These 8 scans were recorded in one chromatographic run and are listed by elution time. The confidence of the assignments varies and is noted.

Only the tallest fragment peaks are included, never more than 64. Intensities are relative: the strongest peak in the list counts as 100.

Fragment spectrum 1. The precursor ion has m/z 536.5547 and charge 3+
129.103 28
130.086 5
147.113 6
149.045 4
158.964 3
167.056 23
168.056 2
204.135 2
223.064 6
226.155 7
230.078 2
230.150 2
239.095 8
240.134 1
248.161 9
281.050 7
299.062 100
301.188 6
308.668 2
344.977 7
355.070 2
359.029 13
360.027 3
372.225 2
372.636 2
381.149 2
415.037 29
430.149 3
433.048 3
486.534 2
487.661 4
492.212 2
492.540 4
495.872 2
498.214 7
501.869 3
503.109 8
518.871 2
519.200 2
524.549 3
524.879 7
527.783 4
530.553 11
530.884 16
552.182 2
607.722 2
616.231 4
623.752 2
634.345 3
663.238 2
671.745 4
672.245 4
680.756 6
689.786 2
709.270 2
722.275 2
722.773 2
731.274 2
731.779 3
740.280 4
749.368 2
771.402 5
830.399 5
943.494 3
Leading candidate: DNNYAKDDEKETK, carrying a calcium ion in place of two protons (+37.947 Da) at an undetermined site
Match confidence: 0.90
Precursor neutral mass: 1606.642 Da
Peaks accounted for: y1 (147.113) | y2 (248.161) | y5 (634.345) | y6 (749.368) | y11(2+) (689.786) | y12(3+) (498.214) | b2 (230.078) | b7(2+) (430.149) | b8(2+) (487.661) | b9(2+) (552.182) | b10(2+) (616.231) | b11(2+) (680.756) | b12(2+) (731.274) | y1-18 (129.103) | y1-17 (130.086) | y2-18 (230.150) | y5-18(2+) (308.668) | b10-17(2+) (607.722) | b11-18(2+) (671.745) | b11-17(2+) (672.245) | b12-18(2+) (722.275) | precursor-18(3+) (530.553) | precursor-17(3+) (530.884) | b12-18(2+) M+1 (722.773) | b12(2+) M+1 (731.779)

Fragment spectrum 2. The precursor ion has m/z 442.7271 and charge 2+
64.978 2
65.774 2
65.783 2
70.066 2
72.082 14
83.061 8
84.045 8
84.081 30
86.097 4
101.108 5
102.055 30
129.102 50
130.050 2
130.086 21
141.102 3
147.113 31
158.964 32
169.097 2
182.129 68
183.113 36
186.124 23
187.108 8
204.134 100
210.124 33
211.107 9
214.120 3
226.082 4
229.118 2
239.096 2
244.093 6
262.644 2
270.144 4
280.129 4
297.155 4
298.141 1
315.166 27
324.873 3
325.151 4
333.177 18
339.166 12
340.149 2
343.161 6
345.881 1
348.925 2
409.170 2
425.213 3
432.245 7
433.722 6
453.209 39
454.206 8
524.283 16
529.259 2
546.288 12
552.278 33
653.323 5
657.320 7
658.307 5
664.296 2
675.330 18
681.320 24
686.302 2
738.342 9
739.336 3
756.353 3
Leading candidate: none found
Precursor neutral mass: 883.440 Da

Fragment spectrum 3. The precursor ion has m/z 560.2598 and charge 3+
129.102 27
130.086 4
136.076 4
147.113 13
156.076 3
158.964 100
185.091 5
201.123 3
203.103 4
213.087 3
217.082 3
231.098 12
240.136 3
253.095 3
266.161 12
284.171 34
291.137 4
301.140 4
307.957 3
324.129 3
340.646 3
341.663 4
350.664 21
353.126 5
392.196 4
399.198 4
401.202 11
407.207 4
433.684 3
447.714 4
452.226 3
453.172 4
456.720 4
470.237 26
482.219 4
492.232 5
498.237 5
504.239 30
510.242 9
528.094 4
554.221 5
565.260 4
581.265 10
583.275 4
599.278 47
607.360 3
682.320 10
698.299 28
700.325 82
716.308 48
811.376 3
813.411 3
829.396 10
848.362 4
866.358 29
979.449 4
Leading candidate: ETK[+162.0528]ETDITEADHK
Match confidence: 0.25
Also possible: none of these [0.75]
Precursor neutral mass: 1677.758 Da
Peaks accounted for: y1 (147.113) | y2 (284.171) | y3 (399.198) | y4 (470.237) | y5 (599.278) | y6 (700.325) | y6(2+) (350.664) | y7 (813.411) | y7(2+) (407.207) | b2 (231.098) | b6 (866.358) | b6(2+) (433.684) | b7 (979.449) | b11(2+) (698.299) | y1-18 (129.102) | y1-17 (130.086) | y2-18 (266.161) | y4-18 (452.226) | y5-18 (581.265) | y5-18(2+) (291.137) | y6-18 (682.320) | y6-18(2+) (341.663) | b2-18 (213.087) | b6-18 (848.362) | a2 (203.103) | internal TD (217.082) | internal DH (253.095) | internal ADH (324.129) | internal EADH (453.172)

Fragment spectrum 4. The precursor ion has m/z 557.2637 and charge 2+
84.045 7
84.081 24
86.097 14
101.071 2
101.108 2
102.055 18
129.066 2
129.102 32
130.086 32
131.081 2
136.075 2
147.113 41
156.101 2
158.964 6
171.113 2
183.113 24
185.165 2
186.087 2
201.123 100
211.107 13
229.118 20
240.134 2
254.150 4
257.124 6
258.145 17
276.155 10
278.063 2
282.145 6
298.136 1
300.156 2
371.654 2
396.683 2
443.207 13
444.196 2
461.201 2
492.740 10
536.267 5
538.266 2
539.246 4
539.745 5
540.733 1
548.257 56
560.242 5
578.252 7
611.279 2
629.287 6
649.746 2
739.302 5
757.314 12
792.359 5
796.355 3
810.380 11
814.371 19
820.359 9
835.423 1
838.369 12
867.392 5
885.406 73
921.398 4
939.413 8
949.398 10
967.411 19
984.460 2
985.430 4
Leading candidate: no confident match
Precursor neutral mass: 1112.513 Da

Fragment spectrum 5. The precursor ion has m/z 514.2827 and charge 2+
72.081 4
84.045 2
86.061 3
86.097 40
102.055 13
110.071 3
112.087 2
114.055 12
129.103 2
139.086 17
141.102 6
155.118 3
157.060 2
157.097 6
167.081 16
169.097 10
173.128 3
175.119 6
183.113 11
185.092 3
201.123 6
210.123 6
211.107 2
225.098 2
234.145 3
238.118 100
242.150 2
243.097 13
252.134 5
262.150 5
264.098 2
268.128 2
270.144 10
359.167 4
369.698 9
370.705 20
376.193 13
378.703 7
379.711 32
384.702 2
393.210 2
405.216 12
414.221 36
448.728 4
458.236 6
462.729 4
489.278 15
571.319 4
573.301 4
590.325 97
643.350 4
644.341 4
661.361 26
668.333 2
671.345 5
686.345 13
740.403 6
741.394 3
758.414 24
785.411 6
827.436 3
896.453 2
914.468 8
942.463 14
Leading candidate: LSS[-18.0106]PATLNSR
Match confidence: 0.90
Precursor mass error: +4.9 ppm; Bond coverage: 9 of 9; Precursor neutral mass: 1026.551 Da
Peaks accounted for: y1 (175.119) | y2 (262.150) | y3 (376.193) | y4 (489.278) | y5 (590.325) | y6 (661.361) | y7 (758.414) | y7(2+) (379.711) | y8 (827.436) | y8(2+) (414.221) | y9 (914.468) | b2 (201.123) | b3 (270.144) | y3-17 (359.167) | y5-17 (573.301) | y6-18 (643.350) | y6-17 (644.341) | y7-18 (740.403) | y7-17 (741.394) | y7-18(2+) (370.705) | y8-18(2+) (405.216) | y9-18 (896.453) | y9-18(2+) (448.728) | b2-18 (183.113) | b3-18 (252.134) | a2 (173.128) | a3 (242.150) | internal S[-18.0106]P-28 (139.086) | internal PA-28 (141.102) | internal SS[-18.0106] (157.060) | internal S[-18.0106]P (167.081) | internal PA (169.097) | internal S[-18.0106]PA (238.118) | imm(L/I) (86.097) | imm(R-17) (112.087)

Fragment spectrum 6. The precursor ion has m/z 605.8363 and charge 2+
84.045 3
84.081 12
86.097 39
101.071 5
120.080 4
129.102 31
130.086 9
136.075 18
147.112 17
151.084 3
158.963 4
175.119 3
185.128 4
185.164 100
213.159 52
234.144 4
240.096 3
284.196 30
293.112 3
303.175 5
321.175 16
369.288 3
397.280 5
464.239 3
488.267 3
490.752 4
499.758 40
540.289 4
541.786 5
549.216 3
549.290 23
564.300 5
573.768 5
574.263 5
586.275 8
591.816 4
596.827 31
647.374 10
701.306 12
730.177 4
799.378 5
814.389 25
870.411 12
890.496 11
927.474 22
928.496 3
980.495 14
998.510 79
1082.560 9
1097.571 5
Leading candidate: LVALIDKDSSK with a sodium ion in place of a proton (+21.982 Da); the site is not settled
Match confidence: 0.90
Precursor neutral mass: 1209.658 Da
Peaks accounted for: y1 (147.112) | y2 (234.144) | y3 (321.175) | y5 (564.300) | y6 (701.306) | y7 (814.389) | y8 (927.474) | y8(2+) (464.239) | y9 (998.510) | y9(2+) (499.758) | y10 (1097.571) | y10(2+) (549.290) | b2 (213.159) | b3 (284.196) | b4 (397.280) | b6 (647.374) | b8 (890.496) | y1-18 (129.102) | y1-17 (130.086) | y9-18 (980.495) | y9-18(2+) (490.752) | y10-18(2+) (540.289) | a2 (185.164) | precursor-18(2+) (596.827) | internal AL (185.128) | imm(K-17) (84.081) | imm(L/I) (86.097)

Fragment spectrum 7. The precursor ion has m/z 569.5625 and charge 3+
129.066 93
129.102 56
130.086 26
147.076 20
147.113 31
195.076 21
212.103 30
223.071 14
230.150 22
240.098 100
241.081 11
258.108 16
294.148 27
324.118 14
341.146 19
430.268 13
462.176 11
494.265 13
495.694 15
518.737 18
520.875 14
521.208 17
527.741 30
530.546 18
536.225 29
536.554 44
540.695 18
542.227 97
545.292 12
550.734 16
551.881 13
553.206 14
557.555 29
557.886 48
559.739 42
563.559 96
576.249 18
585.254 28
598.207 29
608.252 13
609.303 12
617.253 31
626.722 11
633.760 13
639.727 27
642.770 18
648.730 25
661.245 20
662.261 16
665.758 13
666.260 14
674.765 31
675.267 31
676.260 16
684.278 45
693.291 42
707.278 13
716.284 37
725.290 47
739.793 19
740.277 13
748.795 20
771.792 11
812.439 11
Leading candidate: EQTDDGVSVEDTVM[+15.9949]K and a calcium ion in place of two protons (+37.947 Da), position not fixed by the fragments
Match confidence: 0.90
Precursor neutral mass: 1705.666 Da
Peaks accounted for: y1 (147.113) | y2 (294.148) | y4 (494.265) | y10(2+) (559.739) | y11(2+) (617.253) | y12(2+) (674.765) | y13(2+) (725.290) | b2 (258.108) | y1-18 (129.102) | y1-17 (130.086) | y2-64 (230.150) | y4-64 (430.268) | y5-64 (545.292) | y10-64(2+) (527.741) | y10-18(2+) (550.734) | y11-64(2+) (585.254) | y11-18(2+) (608.252) | y12-64(2+) (642.770) | y12-18(2+) (665.758) | y12-17(2+) (666.260) | y13-64(2+) (693.291) | y13-18(2+) (716.284) | b2-18 (240.098) | b2-17 (241.081) | b3-18 (341.146) | precursor-18(3+) (563.559) | y12(2+) M+1 (675.267)

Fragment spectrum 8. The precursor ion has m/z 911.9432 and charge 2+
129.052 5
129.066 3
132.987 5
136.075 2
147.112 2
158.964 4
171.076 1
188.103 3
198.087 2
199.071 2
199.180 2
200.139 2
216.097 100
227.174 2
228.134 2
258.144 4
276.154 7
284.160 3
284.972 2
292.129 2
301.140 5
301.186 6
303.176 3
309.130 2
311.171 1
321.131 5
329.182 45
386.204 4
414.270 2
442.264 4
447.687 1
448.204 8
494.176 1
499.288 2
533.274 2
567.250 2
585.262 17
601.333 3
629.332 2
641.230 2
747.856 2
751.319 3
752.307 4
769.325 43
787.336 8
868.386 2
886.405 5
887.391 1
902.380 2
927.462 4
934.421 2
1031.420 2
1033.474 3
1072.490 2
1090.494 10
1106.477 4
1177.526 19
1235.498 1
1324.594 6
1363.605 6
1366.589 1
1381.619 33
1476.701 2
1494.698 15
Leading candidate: TNILGFSGFVW[+15.9949]HGDEK
Match confidence: 0.90
Precursor mass error: +1.8 ppm; Bond coverage: 13 of 15; Precursor neutral mass: 1821.872 Da
Peaks accounted for: y1 (147.112) | y2 (276.154) | y4 (448.204) | y5 (585.262) | y6 (787.336) | y7 (886.405) | y8 (1033.474) | y9 (1090.494) | y10 (1177.526) | y11 (1324.594) | y12 (1381.619) | y13 (1494.698) | y13(2+) (747.856) | b2 (216.097) | b3 (329.182) | b4 (442.264) | b5 (499.288) | y2-18 (258.144) | y5-18 (567.250) | y6-18 (769.325) | y7-18 (868.386) | y9-18 (1072.490) | y12-18 (1363.605) | y13-18 (1476.701) | b2-18 (198.087) | b2-17 (199.071) | b3-18 (311.171) | b6-17 (629.332) | a2 (188.103) | a3 (301.186) | a4 (414.270) | internal IL-28 (199.180) | internal NI-28 (200.139) | internal IL (227.174) | internal NI (228.134) | internal GFS (292.129)

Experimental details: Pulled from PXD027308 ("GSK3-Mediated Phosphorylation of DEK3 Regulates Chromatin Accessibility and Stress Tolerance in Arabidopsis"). Source species: Arabidopsis thaliana. 10-day-old seedlings formaldehyde cross-linked; nuclei isolated, chromatin sonicated; anti-GFP immunoprecipitation; glycine elution, trypsin digestion; nanoLC (UltiMate 3000, 2 h gradient) on Q Exactive. Sample details: material: seedling nuclei; time: 10 days old; genotype: DEK3 T313A-GFP (phospho-null); treatment: GFP immunoprecipitation; extract: anti-GFP pull-down of cross-linked nuclear extract. Protein digestion was performed with trypsin. How were the spectra acquired? On Q Exactive, using HCD.